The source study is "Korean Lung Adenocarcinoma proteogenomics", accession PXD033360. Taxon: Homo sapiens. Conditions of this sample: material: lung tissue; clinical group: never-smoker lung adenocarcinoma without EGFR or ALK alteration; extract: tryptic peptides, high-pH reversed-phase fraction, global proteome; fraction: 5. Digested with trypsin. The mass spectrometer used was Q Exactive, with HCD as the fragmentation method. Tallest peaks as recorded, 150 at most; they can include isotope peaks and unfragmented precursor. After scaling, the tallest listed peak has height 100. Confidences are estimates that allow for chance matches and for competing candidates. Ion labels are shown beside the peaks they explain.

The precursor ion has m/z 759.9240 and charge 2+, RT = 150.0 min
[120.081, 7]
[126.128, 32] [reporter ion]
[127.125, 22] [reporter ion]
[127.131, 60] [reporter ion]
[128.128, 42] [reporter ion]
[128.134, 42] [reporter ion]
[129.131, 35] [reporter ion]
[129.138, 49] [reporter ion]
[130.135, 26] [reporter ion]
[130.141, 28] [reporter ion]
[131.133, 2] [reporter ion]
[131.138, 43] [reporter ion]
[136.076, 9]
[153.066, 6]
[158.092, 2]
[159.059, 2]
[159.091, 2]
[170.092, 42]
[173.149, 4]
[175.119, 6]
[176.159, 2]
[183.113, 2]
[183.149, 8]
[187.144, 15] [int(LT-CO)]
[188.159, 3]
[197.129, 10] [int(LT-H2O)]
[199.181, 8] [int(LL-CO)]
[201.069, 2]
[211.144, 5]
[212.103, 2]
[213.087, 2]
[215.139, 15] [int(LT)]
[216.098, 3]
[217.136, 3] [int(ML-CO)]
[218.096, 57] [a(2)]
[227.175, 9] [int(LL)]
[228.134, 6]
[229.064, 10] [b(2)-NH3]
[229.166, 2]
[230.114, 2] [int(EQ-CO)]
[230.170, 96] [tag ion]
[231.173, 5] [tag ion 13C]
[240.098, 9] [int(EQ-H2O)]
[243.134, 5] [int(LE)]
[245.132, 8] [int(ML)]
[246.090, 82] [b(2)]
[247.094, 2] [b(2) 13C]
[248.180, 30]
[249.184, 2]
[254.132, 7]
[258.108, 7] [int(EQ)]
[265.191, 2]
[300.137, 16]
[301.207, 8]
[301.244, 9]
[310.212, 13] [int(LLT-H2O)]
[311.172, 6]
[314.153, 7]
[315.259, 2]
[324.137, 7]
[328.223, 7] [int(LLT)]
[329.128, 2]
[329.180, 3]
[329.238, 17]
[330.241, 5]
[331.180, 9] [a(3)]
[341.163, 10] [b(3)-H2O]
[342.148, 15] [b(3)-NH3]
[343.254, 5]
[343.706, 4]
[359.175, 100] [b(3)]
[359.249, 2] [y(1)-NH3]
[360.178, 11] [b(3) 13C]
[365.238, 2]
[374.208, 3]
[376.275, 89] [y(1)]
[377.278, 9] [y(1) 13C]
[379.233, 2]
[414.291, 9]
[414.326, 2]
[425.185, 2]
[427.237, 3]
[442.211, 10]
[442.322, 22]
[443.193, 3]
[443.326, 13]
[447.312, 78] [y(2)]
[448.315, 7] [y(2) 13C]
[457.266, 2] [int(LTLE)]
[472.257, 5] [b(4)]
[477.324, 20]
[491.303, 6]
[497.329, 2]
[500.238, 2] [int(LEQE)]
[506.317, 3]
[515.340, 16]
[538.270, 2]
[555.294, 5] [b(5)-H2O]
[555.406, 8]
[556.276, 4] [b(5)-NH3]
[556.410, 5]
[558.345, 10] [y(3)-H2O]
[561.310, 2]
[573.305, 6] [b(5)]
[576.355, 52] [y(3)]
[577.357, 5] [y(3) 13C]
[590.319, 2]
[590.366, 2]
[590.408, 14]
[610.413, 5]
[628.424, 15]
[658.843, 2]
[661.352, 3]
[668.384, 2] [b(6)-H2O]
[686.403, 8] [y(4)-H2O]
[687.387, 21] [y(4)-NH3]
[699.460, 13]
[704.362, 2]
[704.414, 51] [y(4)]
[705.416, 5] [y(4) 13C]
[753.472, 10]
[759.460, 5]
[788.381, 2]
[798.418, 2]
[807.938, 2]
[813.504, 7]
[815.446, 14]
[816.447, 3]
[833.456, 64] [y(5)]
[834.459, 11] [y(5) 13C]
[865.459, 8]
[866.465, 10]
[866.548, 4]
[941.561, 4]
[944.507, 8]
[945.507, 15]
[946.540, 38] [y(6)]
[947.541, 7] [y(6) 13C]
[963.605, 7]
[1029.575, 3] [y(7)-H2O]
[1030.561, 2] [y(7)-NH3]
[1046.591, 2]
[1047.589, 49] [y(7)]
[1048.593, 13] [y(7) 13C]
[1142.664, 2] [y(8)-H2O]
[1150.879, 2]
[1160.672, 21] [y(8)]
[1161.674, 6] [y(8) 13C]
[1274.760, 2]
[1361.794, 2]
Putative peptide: NMLLTLEQEAK(tmt)
ID confidence: 0.99
Error: +0.5 ppm | Cleavages seen: 9 of 10 | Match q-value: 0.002 | Protein match: Large ribosomal subunit protein uL29m (MRPL47, Q9HD33) | Position in protein: 110-120 | Measured neutral mass: 1517.833 Da